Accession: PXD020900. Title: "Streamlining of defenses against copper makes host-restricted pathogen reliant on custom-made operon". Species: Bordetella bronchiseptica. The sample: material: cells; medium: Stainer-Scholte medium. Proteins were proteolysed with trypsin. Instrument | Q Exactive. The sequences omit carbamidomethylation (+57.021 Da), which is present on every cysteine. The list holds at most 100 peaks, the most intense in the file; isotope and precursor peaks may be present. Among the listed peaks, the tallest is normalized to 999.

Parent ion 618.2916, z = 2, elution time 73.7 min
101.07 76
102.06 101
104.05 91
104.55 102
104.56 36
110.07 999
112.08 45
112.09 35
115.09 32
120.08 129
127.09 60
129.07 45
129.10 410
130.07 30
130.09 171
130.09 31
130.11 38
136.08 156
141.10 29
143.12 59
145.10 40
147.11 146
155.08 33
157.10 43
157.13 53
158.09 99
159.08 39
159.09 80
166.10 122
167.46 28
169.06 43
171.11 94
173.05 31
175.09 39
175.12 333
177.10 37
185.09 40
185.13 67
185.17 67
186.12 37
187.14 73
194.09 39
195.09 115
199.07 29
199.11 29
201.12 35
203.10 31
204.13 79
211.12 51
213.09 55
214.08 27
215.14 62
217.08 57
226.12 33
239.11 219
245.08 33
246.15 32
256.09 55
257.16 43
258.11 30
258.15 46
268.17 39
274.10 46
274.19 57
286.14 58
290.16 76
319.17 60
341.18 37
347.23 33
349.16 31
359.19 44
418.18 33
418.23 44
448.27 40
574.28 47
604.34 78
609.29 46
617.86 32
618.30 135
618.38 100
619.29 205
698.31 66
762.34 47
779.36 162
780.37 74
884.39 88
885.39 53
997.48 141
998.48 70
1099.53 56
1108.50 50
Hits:
1. HTLWYSEGSR (0.98)
Modifications: none
Chemical formula: C55H78N16O17
Calculated monoisotopic mass: 1234.5731 Da
Precursor mass error: -3.6 ppm
Matched intensity: 38%
Cleavages seen: 5 of 9
Observed mass: 1234.569 Da
Stretches of unproven order: H1-T2, Y5-E7, G8-S9
Peak identities: 175.12 y1, 319.17 y3, 698.31 y6, 884.39 y7, 997.48 y8, 239.11 b2, 158.09 y1-NH3, 211.12 a2, 609.29 p-H2O^2+, 618.30 p^2+, 256.09 SEG-H2O internal, 274.10 SEG internal, 102.06 E immonium, 110.07 H immonium, 112.09 R-NH3 immonium, 136.08 Y immonium, 159.09 W immonium, 885.39 y7 isotope, 998.48 y8 isotope